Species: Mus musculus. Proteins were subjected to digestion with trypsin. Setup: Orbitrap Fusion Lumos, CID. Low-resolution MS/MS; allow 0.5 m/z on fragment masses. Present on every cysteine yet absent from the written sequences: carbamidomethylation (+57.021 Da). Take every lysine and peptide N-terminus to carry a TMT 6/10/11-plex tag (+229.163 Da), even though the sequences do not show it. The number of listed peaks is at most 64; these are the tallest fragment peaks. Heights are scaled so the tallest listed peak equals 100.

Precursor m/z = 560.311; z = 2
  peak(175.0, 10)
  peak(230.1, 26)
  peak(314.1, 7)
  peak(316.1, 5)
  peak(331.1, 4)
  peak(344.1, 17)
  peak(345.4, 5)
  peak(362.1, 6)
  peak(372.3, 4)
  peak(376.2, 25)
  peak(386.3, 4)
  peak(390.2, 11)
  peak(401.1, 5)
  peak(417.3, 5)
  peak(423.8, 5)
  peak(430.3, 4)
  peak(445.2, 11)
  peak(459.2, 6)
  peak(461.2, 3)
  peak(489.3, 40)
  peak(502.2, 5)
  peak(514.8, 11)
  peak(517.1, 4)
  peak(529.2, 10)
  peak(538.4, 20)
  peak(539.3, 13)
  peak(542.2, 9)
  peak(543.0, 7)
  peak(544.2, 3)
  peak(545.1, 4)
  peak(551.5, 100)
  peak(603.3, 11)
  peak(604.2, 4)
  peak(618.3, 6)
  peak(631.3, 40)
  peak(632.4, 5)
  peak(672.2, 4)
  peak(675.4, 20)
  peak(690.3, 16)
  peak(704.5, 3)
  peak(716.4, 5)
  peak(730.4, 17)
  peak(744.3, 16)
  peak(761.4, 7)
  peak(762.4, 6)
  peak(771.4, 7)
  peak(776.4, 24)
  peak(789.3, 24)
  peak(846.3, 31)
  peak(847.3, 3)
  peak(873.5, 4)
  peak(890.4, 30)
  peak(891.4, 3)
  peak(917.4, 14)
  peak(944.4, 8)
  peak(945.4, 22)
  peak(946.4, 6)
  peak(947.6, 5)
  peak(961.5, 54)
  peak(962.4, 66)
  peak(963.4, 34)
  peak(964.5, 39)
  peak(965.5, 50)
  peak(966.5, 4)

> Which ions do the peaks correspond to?
175.0 [y1], 314.1 [y3-NH3], 316.1 [y6^2], 331.1 [y3], 362.1 [a1], 390.2 [b1], 430.3 [y4], 461.2 [a2], 489.3 [b2], 551.5 [precursor-H2O^2], 603.3 [b3], 604.2 [b3 M+1], 631.3 [y6], 632.4 [y6 M+1], 690.3 [b4], 730.4 [y7], 761.4 [a5], 771.4 [b5-H2O], 789.3 [b5], 846.3 [b6], 847.3 [b6 M+1], 917.4 [a7], 945.4 [b7], 946.4 [b7 M+1]

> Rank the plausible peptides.
1. CVNSVGVR (almost certain, 99%)

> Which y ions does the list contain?
y1, y3, y4, y6 and y7.

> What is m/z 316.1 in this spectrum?
m/z 316.1 is y6^2: the last 6 residues (NSVGVR), charge 2+.